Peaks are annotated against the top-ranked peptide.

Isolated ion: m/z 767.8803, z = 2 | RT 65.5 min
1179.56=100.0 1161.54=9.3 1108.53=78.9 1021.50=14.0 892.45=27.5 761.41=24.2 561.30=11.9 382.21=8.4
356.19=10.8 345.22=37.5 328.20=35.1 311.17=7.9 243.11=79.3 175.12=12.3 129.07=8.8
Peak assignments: y1 +R (175.12) | y3 +LG (345.22) | y5 +TD (561.30) | y7 +TV (761.41) | y8 +M (892.45) | y9 +E (1021.50) | y10 +S (1108.53) | y11 +A (1179.56) | b2 +AG (129.07) | b3 +N (243.11) | b4 +I (356.19) | y3-NH3 (328.20) | y11-H2O (1161.54)
Top candidate: AGNIASEMTVTDLGR 99%
Modified residues: none; Calculated mass: 1533.7457 Da; Mass error: +0.2 ppm; Matched intensity: 96%; Bonds covered: 10 of 14; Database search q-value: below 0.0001; From protein: protein-serine/threonine phosphatase (IGS65_005505, A0AAX1K4X2); Residues: 43-57; Order taken from the database: A1-G2, T9-V10, T11-D12, L13-G14

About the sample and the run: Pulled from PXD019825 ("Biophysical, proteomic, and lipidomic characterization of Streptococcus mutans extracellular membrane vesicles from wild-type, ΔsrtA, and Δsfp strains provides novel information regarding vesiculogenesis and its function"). The material is from Streptococcus mutans serotype C. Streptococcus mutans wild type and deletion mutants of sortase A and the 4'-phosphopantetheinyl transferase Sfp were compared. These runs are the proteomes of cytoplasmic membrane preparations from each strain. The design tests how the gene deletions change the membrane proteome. The sample: material: cytoplasmic membrane; medium: Terleckyj defined medium; genotype: sfp deletion. Proteins were subjected to digestion with trypsin. Instrument: Q Exactive HF.